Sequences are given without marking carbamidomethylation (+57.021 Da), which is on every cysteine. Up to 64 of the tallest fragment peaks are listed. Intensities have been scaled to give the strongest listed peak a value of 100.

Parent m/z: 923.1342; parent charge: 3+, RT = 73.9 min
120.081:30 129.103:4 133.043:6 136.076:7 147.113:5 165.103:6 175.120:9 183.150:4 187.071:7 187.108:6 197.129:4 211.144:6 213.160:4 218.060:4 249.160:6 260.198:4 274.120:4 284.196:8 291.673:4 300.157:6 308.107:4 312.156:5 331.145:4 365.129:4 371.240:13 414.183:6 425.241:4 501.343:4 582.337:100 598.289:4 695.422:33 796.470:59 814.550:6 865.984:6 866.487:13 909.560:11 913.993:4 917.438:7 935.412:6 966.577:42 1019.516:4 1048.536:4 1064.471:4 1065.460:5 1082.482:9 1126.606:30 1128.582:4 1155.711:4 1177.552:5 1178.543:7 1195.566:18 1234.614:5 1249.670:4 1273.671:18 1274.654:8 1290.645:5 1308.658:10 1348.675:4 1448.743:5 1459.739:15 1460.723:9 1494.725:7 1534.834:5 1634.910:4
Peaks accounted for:
120.081: imm(F)
133.043: imm(C(cam))
136.076: imm(Y)
175.120: y1+
187.071: int. GE
197.129: int. PV
218.060: int. CG
249.160: a2+
284.196: int. LLG
291.673: y5++
300.157: int. LGE
308.107: int. FC
331.145: int. CGL
365.129: int. FCG
371.240: y3+
582.337: y5+
695.422: y6+
796.470: y7+
909.560: y8+
935.412: b9+
966.577: y9+
1064.471: b10-H2O+
1065.460: b10-NH3+
1082.482: b10+
1126.606: y10+
1177.552: b11-H2O+
1178.543: b11-NH3+
1195.566: b11+
1273.671: y11+
1290.645: b12-H2O+
1308.658: b12+
1459.739: y13+
1494.725: b14+
Peptide: IYDGPSTNSFLLGEFCGLTLPNPVR
ID confidence: 0.99
Other candidates: none in contention
Elemental formula: C125H191N31O38S
Precursor error: +4.4 ppm
Share of listed intensity explained: 76%
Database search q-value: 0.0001
Protein: Cubilin (cubn, A0A8M9PME6)
Location: 1928-1952
Organism: Danio rerio
Precursor neutral mass: 2766.381 Da
Residues the ladder does not order: I1-S9, G13-E14, P21-N22, P23-V24
Likely co-fragmented peptide: IPVDTYNNILTVLQLK [z=2] - y1+ 147.113, b2+ 211.144, y2+ 260.198, b4+ 425.241, y4+ 501.343, b8+ 917.438, y10+ 1155.711

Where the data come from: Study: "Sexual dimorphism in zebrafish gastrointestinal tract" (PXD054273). The specimen is from Danio rerio. Sample conditions: material: gastrointestinal tract. Proteolytic enzyme: trypsin. Instrument and fragmentation method: Q Exactive HF, HCD.